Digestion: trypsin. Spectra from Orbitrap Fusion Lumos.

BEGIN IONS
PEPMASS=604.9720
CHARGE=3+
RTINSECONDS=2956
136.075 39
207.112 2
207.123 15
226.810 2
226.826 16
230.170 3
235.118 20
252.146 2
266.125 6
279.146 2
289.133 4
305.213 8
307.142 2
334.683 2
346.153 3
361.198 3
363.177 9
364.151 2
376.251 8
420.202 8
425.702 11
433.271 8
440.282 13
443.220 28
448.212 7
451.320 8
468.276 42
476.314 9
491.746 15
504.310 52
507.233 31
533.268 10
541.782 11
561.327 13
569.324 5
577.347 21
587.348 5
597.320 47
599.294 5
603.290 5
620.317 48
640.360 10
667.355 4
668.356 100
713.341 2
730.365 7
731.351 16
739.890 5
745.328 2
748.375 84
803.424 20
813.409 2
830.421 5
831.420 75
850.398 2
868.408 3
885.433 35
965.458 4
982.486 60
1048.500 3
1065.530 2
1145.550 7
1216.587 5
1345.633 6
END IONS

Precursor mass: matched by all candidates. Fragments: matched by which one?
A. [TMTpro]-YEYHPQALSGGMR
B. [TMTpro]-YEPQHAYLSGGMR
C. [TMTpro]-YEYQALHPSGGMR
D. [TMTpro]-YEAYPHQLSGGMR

Selected: D, [TMTpro]-YEAYPHQLSGGMR. Matching the b and y ions to the spectrum gives 8 for A, 8 for B, 7 for C and 18 for D.

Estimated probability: 99%
Fragment annotation: 668.356 = b3 | 748.375 = y7 | 831.420 = b4 | 982.486 = y9 | 620.317 = y6 | 597.320 = b2 | 468.276 = b1 | 136.075 = immonium Y | 885.433 = y8 | 507.233 = y5 | 443.220 = y8^2 | 803.424 = a4 | 235.118 = int. PH | 731.351 = y7-NH3 | 491.746 = y9^2 | 207.123 = int. PH-CO | 440.282 = a1 | 640.360 = a3 | 533.268 = b6^2 | 363.177 = y3 | 420.202 = y4 | 305.213 = whole tag | 730.365 = y7-H2O | 1145.550 = y10 | 266.125 = int. HQ | 1345.633 = y12 | 603.290 = y6-NH3 | 569.324 = a2 | 1216.587 = y11 | 599.294 = prec-NH3^3 | 965.458 = y9-NH3 | 289.133 = y2-NH3 | 868.408 = y8-NH3 | 346.153 = y3-NH3 | 364.151 = int. EAY | 813.409 = b4-H2O | 1065.530 = b6